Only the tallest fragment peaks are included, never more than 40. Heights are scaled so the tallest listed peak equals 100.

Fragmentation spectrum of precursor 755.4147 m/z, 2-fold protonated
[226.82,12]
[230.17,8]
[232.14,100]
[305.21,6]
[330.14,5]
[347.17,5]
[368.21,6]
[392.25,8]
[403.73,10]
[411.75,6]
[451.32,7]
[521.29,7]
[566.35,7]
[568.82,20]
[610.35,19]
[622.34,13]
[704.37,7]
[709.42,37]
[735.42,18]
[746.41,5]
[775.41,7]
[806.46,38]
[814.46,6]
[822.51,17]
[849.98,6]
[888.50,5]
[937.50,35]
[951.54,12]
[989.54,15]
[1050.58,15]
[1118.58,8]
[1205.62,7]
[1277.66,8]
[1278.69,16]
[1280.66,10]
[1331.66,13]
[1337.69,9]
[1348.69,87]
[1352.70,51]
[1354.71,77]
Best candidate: (tmtpro)-SETLAMIIDGR [99%]
Formula: C58[13C]7H113N15[15N]2O21S | Precursor error: -3.0 ppm | Matched intensity: 42% | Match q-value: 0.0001 | Residues whose order the peaks leave open: G10-R11
Peaks accounted for:
232.14,y2
347.17,y3
704.37,y6
775.41,y7
888.50,y8
989.54,y9
1118.58,y10
392.25,b1
521.29,b2
622.34,b3
735.42,b4
806.46,b5
937.50,b6
1050.58,b7
1278.69,b9
330.14,y3-NH3
746.41,parent-H2O++
305.21,intact tag

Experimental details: Proteins were cut into peptides with trypsin. Acquisition was done on Orbitrap Fusion Lumos.